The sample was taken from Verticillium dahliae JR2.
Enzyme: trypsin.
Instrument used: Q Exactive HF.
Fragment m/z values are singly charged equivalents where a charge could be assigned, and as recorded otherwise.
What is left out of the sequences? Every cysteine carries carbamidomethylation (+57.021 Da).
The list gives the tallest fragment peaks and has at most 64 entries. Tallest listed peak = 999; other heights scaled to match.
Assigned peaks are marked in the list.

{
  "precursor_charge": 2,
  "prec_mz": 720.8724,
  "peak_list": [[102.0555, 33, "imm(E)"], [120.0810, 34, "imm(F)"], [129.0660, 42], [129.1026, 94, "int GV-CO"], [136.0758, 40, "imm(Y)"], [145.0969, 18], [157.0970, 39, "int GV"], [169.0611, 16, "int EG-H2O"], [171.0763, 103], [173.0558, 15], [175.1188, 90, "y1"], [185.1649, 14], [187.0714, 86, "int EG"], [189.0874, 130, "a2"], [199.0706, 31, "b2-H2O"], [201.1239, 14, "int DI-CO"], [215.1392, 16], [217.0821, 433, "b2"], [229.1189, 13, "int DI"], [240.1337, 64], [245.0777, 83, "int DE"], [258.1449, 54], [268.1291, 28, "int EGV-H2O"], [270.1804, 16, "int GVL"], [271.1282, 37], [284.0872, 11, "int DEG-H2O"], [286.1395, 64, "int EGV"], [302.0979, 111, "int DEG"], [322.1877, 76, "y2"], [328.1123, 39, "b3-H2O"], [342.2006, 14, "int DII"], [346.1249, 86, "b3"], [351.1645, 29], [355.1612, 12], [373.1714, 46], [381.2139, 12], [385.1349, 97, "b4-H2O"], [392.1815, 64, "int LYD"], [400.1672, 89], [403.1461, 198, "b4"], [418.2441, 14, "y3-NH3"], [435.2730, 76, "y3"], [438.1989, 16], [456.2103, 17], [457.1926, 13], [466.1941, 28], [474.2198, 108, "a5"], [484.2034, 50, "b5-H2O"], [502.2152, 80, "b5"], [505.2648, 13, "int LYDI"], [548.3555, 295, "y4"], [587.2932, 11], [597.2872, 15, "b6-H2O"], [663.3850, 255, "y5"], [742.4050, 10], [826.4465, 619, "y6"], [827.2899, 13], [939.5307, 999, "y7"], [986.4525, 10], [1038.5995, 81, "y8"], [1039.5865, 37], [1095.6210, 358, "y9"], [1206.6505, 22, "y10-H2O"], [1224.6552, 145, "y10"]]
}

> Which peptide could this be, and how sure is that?
TDEGVLYDIIFR (prob. 0.99)

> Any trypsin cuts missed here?
No missed sites.

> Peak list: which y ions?
y1, y2, y3, y4, y5, y6, y7, y8, y9 and y10.

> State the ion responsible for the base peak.
m/z 939.5307: y7, the last 7 residues (LYDIIFR), charge 1+.